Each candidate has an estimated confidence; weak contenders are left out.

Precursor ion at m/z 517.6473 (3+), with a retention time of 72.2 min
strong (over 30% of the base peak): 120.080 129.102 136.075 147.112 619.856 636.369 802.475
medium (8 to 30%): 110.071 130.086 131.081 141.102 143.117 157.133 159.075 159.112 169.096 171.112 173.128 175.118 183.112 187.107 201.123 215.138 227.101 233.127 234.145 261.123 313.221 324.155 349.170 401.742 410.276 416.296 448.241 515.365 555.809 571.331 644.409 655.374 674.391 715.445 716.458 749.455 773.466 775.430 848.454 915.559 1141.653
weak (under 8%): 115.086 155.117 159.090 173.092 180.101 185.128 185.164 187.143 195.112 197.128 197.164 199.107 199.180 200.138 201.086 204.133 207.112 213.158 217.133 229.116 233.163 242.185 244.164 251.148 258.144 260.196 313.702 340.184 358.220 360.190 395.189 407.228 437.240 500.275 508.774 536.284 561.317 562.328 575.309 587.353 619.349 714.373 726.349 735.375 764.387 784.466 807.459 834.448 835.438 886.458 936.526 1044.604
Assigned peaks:
147.112 y1 +K
416.296 y3 +LR
515.365 y4 +V
644.409 y5 +E
715.445 y6 +A
802.475 y7 +S
401.742 y7²⁺
915.559 y8 +I
1044.604 y9 +Q[+0.9840]
1141.653 y10 +P
571.331 y10²⁺
619.856 y11²⁺ +P
655.374 y12²⁺ +A
242.185 b2 +KL
313.221 b3 +A
410.276 b4 +P
636.369 b6 +PQ[+0.9840]
749.455 b7 +I
129.102 y1-H2O
130.086 y1-NH3
200.138 y3-NH3²⁺
313.702 y5-H2O²⁺
784.466 y7-H2O
562.328 y10-H2O²⁺
197.128 b4-NH3²⁺
619.349 b6-NH3
324.155 int. PPQ[+0.9840]
340.184 int. PQ[+0.9840]I
395.189 int. APPQ[+0.9840]
437.240 int. PPQ[+0.9840]I
First choice: KLAPPQ[+0.9840]ISAEVLRK, 98%
Mods: deamidation on Q6; Elemental formula: C70H123N19O20; Explained intensity: 45%; Cleavages seen: 11 of 13; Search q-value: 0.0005; Observed mass: 1549.920 Da

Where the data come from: Enzyme: trypsin. Recorded with HCD fragmentation (instrument: Q Exactive Plus).